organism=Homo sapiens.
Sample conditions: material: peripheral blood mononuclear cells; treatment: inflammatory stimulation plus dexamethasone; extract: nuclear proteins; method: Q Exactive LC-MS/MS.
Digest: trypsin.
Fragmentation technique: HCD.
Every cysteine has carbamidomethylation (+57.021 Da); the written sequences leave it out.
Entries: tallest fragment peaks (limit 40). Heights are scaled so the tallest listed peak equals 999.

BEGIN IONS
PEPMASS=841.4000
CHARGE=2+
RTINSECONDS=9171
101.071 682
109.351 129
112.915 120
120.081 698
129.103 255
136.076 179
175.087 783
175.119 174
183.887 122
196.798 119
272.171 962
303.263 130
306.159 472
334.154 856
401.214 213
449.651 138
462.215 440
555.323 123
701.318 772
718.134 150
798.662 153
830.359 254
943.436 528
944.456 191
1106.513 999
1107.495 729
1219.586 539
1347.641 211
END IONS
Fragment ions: 175.119 y1 +R; 272.171 y2 +P; 401.214 y3 +E; 701.318 y6 +GQD; 830.359 y7 +E; 943.436 y8 +I; 1106.513 y9 +Y; 1219.586 y10 +I; 1347.641 y11 +Q; 334.154 b2 +FW; 462.215 b3 +Q; 306.159 a2; 101.071 immonium Q; 120.081 immonium F; 136.076 immonium Y
First choice: FWQIYIEGQDEPR at M+1
Match probability: 90%
Molecular formula: C78H109N19O23
Calculated monoisotopic mass: 1679.7944 Da
Matched intensity: 72%
From protein: Enhancer of mRNA-decapping protein 4 (EDC4, Q6P2E9)
Location: 323-335
Organism: Homo sapiens